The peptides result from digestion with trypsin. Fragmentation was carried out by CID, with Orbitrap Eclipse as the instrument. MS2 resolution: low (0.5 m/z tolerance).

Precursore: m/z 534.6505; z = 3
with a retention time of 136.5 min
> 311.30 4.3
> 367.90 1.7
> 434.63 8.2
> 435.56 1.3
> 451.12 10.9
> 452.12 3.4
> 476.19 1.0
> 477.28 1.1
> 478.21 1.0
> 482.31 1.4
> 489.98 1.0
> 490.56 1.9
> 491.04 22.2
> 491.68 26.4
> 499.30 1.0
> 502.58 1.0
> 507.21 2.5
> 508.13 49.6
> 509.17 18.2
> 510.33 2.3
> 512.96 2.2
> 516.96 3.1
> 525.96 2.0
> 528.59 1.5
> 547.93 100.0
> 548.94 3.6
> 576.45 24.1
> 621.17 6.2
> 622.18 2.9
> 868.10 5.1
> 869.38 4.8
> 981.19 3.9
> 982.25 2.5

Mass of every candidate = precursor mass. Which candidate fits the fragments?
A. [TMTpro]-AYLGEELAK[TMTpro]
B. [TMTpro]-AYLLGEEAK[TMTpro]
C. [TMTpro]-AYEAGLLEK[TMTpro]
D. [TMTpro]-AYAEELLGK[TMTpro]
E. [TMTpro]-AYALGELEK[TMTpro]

Which one? D, [TMTpro]-AYAEELLGK[TMTpro]. b and y ion matches: 2 for A, 2 for B, 1 for C, 7 for D and 1 for E.

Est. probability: 0.98
Peak annotations: 451.12 (y1) | 508.13 (y2) | 621.17 (y3) | 868.10 (b5) | 434.63 (b5^2+) | 981.19 (b6) | 491.68 (b6^2+) | 547.93 (b7^2+) | 576.45 (b8^2+) | 452.12 (y1 M+1) | 509.17 (y2 M+1) | 622.18 (y3 M+1) | 982.25 (b6 M+1)